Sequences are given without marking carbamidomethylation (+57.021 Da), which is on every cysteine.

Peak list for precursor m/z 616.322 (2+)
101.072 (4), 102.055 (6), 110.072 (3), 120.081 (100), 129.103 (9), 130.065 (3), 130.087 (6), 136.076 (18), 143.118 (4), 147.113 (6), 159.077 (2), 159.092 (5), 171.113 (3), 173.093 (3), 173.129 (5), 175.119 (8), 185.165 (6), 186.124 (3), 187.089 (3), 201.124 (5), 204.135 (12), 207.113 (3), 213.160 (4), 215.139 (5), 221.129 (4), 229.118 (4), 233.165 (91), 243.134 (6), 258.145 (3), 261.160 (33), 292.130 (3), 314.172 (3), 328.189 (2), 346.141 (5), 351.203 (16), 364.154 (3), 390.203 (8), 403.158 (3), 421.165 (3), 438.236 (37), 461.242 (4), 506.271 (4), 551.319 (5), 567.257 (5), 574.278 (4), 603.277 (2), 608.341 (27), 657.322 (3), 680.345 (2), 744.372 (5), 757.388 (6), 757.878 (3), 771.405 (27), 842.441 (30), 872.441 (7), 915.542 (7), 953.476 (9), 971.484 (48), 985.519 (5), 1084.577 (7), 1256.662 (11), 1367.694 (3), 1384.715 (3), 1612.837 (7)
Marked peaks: 147.113 = y(1), 204.135 = y(2), 351.203 = y(3), 438.236 = y(4), 551.319 = y(5), 608.341 = y(6), 771.405 = y(7), 842.441 = y(8), 971.484 = y(9), 1084.577 = y(10), 261.160 = b(2), 390.203 = b(3), 461.242 = b(4), 129.103 = y(1)-H2O, 130.087 = y(1)-NH3, 186.124 = y(2)-H2O, 953.476 = y(9)-H2O, 233.165 = a(2), 143.118 = int GI-CO, 171.113 = int GI, 173.129 = int IS-CO, 201.124 = int IS, 215.139 = int LE-CO, 243.134 = int LE, 258.145 = int GIS, 292.130 = int AYG, 314.172 = int LEA, 346.141 = int EAY-H2O, 364.154 = int EAY, 102.055 = immonium E, 120.081 = immonium F, 136.076 = immonium Y
First choice: FLEAYGISFGK
Confidence: 0.99
PTMs: none | Monoisotopic mass: 1230.6285 Da | Matched intensity: 80% | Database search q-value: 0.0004 | Organism: Trypanosoma brucei | Residues the ladder does not order: none

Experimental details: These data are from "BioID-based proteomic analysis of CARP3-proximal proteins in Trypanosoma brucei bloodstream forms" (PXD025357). The sample derives from Trypanosoma brucei. Proteins were cut into peptides with trypsin. Instrument | Q Exactive. Peaks come from MaxQuant's processed lists, in which most multiply charged fragments are given as 1+.